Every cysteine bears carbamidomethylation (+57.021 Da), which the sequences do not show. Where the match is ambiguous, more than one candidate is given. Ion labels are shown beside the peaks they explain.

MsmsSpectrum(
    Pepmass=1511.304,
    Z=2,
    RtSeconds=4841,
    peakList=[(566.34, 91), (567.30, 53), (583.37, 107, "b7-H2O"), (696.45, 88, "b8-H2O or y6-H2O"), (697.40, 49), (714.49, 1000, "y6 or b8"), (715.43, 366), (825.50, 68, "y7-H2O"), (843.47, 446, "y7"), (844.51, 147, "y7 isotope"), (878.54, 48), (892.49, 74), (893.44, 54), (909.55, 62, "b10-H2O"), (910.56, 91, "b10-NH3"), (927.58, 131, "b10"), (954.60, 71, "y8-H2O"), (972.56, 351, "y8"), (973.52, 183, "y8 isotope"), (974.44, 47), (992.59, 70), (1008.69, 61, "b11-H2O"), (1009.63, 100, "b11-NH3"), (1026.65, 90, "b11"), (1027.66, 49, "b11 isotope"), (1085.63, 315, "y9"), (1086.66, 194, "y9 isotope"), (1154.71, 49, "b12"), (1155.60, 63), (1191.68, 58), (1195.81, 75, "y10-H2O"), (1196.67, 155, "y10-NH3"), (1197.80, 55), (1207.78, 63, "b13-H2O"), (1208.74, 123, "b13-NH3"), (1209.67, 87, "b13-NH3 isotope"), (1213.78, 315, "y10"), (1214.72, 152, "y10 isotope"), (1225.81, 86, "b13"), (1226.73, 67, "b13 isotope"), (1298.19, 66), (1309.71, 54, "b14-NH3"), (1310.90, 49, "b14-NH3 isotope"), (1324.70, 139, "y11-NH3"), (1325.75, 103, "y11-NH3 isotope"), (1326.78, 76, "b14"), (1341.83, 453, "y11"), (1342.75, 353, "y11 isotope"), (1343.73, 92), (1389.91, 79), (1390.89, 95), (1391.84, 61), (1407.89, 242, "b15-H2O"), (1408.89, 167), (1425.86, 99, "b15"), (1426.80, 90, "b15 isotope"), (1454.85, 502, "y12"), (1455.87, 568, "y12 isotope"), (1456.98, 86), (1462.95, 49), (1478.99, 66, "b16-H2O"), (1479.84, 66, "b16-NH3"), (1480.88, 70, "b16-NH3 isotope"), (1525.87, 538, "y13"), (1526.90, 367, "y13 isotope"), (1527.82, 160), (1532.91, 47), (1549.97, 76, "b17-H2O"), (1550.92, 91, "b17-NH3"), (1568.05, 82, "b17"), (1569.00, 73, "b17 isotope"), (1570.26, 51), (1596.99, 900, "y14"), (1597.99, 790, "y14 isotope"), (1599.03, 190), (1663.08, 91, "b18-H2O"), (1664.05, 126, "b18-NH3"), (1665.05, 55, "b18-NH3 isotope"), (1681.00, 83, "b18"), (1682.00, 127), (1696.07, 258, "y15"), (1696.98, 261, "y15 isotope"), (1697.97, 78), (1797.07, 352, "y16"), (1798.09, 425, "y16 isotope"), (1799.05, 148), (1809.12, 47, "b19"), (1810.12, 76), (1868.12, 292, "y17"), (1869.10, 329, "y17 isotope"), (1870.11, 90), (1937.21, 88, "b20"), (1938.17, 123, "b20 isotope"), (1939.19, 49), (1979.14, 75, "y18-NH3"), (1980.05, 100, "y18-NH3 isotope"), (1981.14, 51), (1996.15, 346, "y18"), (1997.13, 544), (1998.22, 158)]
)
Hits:
#1 SLGSANAINVVQATVAALQQLEEPEEIAR (high, 99%)
PTMs: none
Monoisotopic mass: 3020.5778 Da
Bonds covered: 13 of 28
Organism: Cutibacterium granulosum
Precursor neutral mass: 3020.593 Da

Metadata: Sample: Cutibacterium granulosum DSM 20700. For digestion, trypsin was used. Instrument = Orbitrap Fusion Lumos; fragmentation = CID. Fragments were measured at unit resolution, so match them within 0.5 m/z.